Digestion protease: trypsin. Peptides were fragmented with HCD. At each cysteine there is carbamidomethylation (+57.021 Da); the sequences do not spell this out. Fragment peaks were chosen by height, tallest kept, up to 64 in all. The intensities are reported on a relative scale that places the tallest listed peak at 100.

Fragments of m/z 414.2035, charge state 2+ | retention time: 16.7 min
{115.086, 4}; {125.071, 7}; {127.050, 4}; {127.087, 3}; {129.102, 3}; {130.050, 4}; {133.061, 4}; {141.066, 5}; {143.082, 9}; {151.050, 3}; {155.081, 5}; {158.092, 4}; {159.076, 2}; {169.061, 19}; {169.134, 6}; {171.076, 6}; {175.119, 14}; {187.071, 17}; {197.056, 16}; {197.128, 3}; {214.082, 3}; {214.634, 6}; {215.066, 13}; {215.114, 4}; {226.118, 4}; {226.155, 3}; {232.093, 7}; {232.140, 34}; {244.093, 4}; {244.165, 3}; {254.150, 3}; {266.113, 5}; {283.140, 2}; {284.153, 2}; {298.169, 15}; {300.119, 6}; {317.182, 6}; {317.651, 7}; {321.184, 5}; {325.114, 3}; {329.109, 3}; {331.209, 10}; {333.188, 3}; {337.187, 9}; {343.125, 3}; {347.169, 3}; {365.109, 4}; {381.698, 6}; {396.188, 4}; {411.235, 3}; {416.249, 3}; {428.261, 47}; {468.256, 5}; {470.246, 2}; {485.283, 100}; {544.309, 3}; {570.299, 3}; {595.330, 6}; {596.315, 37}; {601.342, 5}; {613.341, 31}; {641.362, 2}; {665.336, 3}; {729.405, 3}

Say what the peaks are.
{"175.119": "y1", "232.140": "y2", "331.209": "y3", "428.261": "y4", "214.634": "y4²⁺", "485.283": "y5", "613.341": "y6", "215.066": "b2", "343.125": "b3", "158.092": "y1-NH3", "215.114": "y2-NH3", "411.235": "y4-NH3", "468.256": "y5-NH3", "596.315": "y6-NH3", "197.056": "b2-H2O", "325.114": "b3-H2O", "187.071": "a2", "127.087": "int GP-CO", "155.081": "int GP", "169.134": "int PV-CO", "197.128": "int PV", "244.093": "int DQ", "254.150": "int GPV", "283.140": "int QGP"}

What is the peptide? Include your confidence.
* [Acetyl]-GDQGPVGR - high, 99%

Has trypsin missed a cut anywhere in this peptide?
Count: 0.

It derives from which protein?
Collagen alpha-2(I) chain (COL1A2, P08123), residues 823 to 830.

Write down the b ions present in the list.
b2 and b3.